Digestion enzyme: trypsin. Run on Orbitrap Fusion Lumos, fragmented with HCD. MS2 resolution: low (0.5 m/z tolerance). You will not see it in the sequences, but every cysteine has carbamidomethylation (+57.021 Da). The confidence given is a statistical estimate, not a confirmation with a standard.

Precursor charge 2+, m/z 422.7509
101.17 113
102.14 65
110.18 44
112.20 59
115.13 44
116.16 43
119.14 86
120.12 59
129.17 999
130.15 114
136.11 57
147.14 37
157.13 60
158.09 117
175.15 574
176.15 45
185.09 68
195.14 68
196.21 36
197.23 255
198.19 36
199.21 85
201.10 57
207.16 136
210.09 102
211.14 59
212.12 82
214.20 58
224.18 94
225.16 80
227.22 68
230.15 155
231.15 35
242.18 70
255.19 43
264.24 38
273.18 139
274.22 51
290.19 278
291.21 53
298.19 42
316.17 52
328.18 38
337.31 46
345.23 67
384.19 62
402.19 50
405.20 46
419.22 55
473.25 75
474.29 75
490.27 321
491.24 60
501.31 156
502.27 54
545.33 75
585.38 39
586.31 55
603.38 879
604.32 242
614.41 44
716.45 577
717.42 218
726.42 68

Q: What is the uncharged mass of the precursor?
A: Result 843.487 Da; calc: (m/z − 1.00728) × 2.

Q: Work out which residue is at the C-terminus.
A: R, that is, arginine.

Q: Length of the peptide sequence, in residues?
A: 7 amino acid residues.

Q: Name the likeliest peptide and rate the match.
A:
#1 KLIAEDR, secure

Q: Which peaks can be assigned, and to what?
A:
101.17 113 a1+
102.14 65 unknown
110.18 44 unknown
112.20 59 unknown
115.13 44 unknown
116.16 43 unknown
119.14 86 unknown
120.12 59 unknown
129.17 999 unknown
130.15 114 unknown
136.11 57 unknown
147.14 37 unknown
157.13 60 y1-H2O+
158.09 117 y1-NH3+
175.15 574 y1+
176.15 45 unknown
185.09 68 unknown
195.14 68 unknown
196.21 36 unknown
197.23 255 unknown
198.19 36 unknown
199.21 85 unknown
201.10 57 unknown
207.16 136 unknown
210.09 102 unknown
211.14 59 unknown
212.12 82 unknown
214.20 58 a2+
224.18 94 b2-H2O+
225.16 80 unknown
227.22 68 unknown
230.15 155 unknown
231.15 35 unknown
242.18 70 b2+
255.19 43 unknown
264.24 38 unknown
273.18 139 y2-NH3+
274.22 51 unknown
290.19 278 y2+
291.21 53 unknown
298.19 42 unknown
316.17 52 unknown
328.18 38 unknown
337.31 46 b3-H2O+
345.23 67 unknown
384.19 62 unknown
402.19 50 y3-NH3+
405.20 46 unknown
419.22 55 y3+
473.25 75 y4-NH3+
474.29 75 unknown
490.27 321 y4+
491.24 60 y4+ iso1
501.31 156 unknown
502.27 54 unknown
545.33 75 unknown
585.38 39 y5-H2O+
586.31 55 y5-NH3+
603.38 879 y5+
604.32 242 y5+ iso1
614.41 44 unknown
716.45 577 y6+
717.42 218 y6+ iso1
726.42 68 unknown

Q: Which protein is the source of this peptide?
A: Calpain-like protein, putative (Tb11.57.0008, Q387E1), residues 1695 to 1701 (not unique: other genes encoding it, 1).

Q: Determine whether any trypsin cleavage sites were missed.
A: The missed-cleavage count is 1, with no cut after K1.